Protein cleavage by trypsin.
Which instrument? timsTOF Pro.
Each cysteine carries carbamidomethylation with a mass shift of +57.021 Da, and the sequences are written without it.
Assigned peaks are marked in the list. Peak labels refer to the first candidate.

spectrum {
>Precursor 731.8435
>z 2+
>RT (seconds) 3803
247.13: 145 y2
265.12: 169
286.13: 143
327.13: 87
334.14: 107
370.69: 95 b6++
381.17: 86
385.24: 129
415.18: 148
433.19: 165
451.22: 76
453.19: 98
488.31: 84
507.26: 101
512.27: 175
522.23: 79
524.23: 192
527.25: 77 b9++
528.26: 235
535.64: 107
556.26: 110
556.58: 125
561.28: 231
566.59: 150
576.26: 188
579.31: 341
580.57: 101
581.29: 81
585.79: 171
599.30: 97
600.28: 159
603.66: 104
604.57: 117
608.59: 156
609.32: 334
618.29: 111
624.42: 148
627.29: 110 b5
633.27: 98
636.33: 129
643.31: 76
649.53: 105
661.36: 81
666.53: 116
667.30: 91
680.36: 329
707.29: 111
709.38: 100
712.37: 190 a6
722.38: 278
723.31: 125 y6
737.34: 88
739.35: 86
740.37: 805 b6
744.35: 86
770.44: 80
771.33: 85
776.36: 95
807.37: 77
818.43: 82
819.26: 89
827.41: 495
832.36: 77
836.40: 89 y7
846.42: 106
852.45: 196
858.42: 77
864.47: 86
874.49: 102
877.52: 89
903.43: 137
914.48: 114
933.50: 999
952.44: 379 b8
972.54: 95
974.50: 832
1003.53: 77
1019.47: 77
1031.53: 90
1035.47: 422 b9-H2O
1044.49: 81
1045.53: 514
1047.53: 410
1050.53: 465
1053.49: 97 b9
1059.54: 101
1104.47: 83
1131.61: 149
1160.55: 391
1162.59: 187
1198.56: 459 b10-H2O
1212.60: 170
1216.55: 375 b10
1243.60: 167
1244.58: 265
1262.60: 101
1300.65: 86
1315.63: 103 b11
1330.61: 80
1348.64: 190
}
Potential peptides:
1. HVFDQLPDTYVE (confidence 99%)
Precursor mass error: -3.5 ppm
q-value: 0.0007